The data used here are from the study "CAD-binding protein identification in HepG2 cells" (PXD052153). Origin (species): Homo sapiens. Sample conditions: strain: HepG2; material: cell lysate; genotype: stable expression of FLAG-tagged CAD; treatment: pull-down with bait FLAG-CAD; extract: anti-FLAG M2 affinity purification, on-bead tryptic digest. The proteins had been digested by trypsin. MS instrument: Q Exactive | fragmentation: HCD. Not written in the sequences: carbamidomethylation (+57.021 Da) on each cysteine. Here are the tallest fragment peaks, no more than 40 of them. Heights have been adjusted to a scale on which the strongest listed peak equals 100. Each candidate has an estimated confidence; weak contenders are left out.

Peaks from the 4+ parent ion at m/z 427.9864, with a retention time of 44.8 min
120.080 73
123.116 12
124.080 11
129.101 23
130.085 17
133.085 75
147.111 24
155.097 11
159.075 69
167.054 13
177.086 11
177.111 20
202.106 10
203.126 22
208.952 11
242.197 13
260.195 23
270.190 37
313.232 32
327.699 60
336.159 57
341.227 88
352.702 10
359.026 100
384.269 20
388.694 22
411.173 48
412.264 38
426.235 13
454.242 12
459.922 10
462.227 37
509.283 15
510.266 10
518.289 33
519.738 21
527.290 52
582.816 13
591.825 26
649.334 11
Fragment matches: 120.080 is immonium F | 129.101 is y1-H2O | 130.085 is y1-NH3 | 147.111 is y1 | 242.197 is a2 | 260.195 is y2 | 270.190 is b2 | 313.232 is a3 | 341.227 is b3 | 384.269 is a4 | 412.264 is b4 | 509.283 is b5-H2O | 510.266 is b5-NH3 | 518.289 is y9^2+ | 527.290 is b5 | 582.816 is y10-H2O^2+ | 591.825 is y10^2+ | 649.334 is y11^2+
Putative IDs:
  RLAADFSVPLIIDIK + a calcium ion in place of two protons (+37.947 Da) (site open): 90%
Protein match: Multifunctional protein CAD (CAD, P27708)
Observed mass: 1707.916 Da